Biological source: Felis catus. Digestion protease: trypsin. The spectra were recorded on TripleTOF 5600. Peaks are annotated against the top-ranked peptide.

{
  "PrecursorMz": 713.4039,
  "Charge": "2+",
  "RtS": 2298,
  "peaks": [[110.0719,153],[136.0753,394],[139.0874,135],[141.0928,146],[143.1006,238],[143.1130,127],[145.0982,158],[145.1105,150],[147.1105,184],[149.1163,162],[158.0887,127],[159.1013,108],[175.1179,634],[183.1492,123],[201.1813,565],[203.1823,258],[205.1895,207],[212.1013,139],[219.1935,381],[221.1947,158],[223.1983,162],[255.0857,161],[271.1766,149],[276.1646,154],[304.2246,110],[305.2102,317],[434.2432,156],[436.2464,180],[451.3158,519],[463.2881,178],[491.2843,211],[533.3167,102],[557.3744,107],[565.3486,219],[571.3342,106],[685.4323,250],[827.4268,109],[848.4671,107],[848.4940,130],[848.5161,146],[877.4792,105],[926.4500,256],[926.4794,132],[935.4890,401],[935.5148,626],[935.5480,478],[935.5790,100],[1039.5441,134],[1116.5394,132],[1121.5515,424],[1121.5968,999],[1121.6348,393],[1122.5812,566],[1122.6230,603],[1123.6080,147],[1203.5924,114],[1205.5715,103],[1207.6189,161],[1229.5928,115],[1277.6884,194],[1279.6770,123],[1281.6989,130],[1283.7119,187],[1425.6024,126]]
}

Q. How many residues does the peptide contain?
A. 10 amino acid residues.

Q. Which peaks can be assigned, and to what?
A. y1 +R = 175.12; y5 = 557.37; y7 +GA = 685.43; y8 +Y = 848.49; b1 +[iTRAQ8plex]-W = 491.28; b7 = 1039.54; y2-NH3 = 271.18; Y immonium = 136.08; cleaved tag = 305.21

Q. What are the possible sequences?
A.
1. [iTRAQ8plex]-WSYGAGIVLR, probability 99%

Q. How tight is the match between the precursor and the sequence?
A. Since the calculated m/z is 713.4114, the error works out to -10.5 ppm.

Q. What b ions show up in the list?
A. b1 and b7.